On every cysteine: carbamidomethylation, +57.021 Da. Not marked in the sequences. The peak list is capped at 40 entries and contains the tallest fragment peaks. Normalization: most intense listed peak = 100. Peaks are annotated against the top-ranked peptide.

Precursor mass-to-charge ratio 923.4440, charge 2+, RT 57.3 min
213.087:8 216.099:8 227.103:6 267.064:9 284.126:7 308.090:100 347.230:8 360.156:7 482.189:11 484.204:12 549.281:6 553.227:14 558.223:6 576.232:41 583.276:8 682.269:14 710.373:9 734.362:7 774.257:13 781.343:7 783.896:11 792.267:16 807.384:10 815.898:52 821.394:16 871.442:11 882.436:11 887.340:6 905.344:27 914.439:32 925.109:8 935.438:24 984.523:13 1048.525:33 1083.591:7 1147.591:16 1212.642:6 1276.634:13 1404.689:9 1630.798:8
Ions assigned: b2 (216.099); int. PE (227.103); int. PEG (284.126); b5-NH3 (482.189); int. PEGAE (484.204); y4 (549.281); b6-NH3 (553.227); int. PEGAEV (583.276); b7-NH3 (682.269); y6 (734.362); b8-NH3 (781.343); y15-CH4SO²⁺ (783.896); y15-NH3²⁺ (807.384); y15²⁺ (815.898); y7 (821.394); y8-CH4SO (871.442); prec-H2O²⁺ (914.439); y8 (935.438); y9-CH4SO (984.523); y9 (1048.525); y10-CH4SO (1083.591); y10 (1147.591); y11-CH4SO (1212.642); y11 (1276.634); y13 (1404.689); y15 (1630.798)
Putative IDs:
* QSPEGAEVLNSNANLM(+15.99)R (confident, 99%)
Elemental formula: C74H124N24O29S
Calculated mass: 1844.8687 Da
Bond coverage: 9 of 16
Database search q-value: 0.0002
Neutral mass: 1844.873 Da

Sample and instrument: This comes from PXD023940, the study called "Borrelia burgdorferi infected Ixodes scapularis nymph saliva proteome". Recorded for this sample: organism: Ixodes scapularis; material: saliva. Digest: trypsin. Acquired on Q Exactive.